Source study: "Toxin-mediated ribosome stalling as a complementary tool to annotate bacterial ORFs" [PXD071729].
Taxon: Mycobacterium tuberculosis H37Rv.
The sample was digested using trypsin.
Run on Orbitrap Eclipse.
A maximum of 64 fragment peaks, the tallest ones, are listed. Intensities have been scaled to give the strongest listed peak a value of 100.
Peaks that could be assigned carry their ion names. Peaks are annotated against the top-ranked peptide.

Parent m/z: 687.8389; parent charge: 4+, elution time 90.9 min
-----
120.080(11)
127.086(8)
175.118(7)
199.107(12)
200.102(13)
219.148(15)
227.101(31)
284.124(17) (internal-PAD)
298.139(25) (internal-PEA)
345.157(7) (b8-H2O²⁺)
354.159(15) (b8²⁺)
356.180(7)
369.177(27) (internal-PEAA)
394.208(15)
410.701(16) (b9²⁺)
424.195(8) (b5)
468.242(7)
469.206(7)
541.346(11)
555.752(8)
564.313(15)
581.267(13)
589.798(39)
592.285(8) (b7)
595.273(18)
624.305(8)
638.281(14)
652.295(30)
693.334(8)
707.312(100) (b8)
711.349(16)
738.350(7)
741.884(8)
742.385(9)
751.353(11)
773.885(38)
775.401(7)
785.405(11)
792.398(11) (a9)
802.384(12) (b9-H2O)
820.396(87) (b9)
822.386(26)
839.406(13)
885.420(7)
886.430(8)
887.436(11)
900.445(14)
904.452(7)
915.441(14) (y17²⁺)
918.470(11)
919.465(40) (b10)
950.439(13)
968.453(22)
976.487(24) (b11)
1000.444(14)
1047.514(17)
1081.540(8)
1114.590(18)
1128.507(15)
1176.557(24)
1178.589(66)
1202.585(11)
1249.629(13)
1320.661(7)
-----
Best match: THGAGPADLVGTEPEAAPLEQM[+15.9949]GLGWK (confidence 0.60)
Measured neutral mass: 2747.326 Da